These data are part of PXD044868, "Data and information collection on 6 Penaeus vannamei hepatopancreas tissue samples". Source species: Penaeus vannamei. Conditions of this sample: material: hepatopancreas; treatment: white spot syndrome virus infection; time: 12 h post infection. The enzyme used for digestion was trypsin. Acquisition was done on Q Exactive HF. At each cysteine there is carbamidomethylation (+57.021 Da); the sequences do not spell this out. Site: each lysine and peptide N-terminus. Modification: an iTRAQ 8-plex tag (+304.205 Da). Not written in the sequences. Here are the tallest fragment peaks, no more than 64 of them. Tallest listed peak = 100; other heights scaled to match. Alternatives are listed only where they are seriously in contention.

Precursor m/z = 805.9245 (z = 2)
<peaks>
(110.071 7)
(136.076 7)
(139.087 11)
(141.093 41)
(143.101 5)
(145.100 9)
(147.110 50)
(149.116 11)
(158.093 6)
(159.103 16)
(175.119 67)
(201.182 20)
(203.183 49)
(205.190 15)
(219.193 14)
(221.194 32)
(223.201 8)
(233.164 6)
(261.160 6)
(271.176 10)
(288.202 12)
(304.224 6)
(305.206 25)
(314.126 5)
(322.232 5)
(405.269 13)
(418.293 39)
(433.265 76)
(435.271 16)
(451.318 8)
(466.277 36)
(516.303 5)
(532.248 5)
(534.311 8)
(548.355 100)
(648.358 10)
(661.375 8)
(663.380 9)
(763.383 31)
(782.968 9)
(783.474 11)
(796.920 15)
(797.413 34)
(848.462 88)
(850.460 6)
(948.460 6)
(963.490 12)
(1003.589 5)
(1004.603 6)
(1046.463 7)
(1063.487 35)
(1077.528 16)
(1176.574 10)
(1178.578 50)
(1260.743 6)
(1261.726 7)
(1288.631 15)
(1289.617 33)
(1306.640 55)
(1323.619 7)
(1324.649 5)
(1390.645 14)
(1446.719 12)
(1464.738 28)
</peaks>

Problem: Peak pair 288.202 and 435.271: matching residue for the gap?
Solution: The difference is 147.069, which corresponds to phenylalanine (F), residue mass 147.068.

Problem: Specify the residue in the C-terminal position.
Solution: Residue: arginine (R).

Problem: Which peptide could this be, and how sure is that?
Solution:
* QTNDGQDLFIR: almost certain

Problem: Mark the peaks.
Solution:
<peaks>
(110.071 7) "?"
(136.076 7) "?"
(139.087 11) "?"
(141.093 41) "?"
(143.101 5) "?"
(145.100 9) "?"
(147.110 50) "?"
(149.116 11) "?"
(158.093 6) "y1-NH3"
(159.103 16) "?"
(175.119 67) "y1"
(201.182 20) "?"
(203.183 49) "?"
(205.190 15) "?"
(219.193 14) "?"
(221.194 32) "?"
(223.201 8) "?"
(233.164 6) "internal-LF-CO"
(261.160 6) "internal-LF"
(271.176 10) "y2-NH3"
(288.202 12) "y2"
(304.224 6) "?"
(305.206 25) "?"
(314.126 5) "?"
(322.232 5) "?"
(405.269 13) "a1"
(418.293 39) "?"
(433.265 76) "b1"
(435.271 16) "y3"
(451.318 8) "?"
(466.277 36) "?"
(516.303 5) "b2-H2O"
(532.248 5) "?"
(534.311 8) "b2"
(548.355 100) "y4"
(648.358 10) "b3"
(661.375 8) "?"
(663.380 9) "y5"
(763.383 31) "b4"
(782.968 9) "?"
(783.474 11) "?"
(796.920 15) "prec-H2O 2+"
(797.413 34) "prec-NH3 2+"
(848.462 88) "y7"
(850.460 6) "?"
(948.460 6) "b6"
(963.490 12) "y8"
(1003.589 5) "?"
(1004.603 6) "?"
(1046.463 7) "b7-NH3"
(1063.487 35) "b7"
(1077.528 16) "y9"
(1176.574 10) "b8"
(1178.578 50) "y10"
(1260.743 6) "?"
(1261.726 7) "?"
(1288.631 15) "?"
(1289.617 33) "?"
(1306.640 55) "b9-NH3"
(1323.619 7) "?"
(1324.649 5) "?"
(1390.645 14) "?"
(1446.719 12) "?"
(1464.738 28) "?"
</peaks>

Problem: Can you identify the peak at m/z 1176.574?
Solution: At m/z 1176.574: b8, corresponding to the first 8 residues (QTNDGQDL), charge 1+.